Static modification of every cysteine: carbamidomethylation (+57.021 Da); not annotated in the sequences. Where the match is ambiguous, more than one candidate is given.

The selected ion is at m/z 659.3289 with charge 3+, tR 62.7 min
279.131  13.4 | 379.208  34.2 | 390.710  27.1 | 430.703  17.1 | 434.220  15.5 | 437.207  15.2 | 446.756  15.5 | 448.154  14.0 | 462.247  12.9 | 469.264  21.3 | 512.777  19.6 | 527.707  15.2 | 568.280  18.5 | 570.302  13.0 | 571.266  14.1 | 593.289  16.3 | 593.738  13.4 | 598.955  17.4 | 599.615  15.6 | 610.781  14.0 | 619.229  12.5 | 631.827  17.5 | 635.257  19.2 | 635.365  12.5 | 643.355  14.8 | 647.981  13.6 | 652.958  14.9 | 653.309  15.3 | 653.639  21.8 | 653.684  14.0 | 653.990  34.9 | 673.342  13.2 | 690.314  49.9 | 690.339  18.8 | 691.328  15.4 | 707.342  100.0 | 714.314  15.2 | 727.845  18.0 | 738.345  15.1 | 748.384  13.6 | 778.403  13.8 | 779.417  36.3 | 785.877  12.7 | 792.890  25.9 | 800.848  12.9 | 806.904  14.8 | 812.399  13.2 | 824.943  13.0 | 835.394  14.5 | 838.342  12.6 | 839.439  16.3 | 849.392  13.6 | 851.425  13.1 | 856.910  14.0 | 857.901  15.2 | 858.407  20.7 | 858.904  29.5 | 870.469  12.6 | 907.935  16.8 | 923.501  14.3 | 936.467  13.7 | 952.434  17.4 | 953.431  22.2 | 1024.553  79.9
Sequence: QHIVNDMNPGNLHLFIN
Est. probability: 45%
Competing matches: none of these, probability 55%
Observed mass: 1974.965 Da
Assignments: b3 at 379.208, y9(2+) at 512.777, b11(2+) at 610.781, y5 at 643.355, b6-NH3 at 690.314, b6 at 707.342, b15-H2O(2+) at 856.910, y7 at 870.469, b8 at 952.434, y9 at 1024.553

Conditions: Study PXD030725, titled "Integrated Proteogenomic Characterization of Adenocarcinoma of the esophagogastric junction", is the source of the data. Organism of origin: Homo sapiens. Proteomic and phosphoproteomic profiling of esophagogastric junction adenocarcinoma tumors and paired normal adjacent tissues from patients. The design supports tumor versus normal adjacent tissue comparisons and comparison of proteomic subtypes among tumors. Recorded for this sample: material: esophagogastric junction tissue. Protein digestion was performed with trypsin. Measured on autoflex.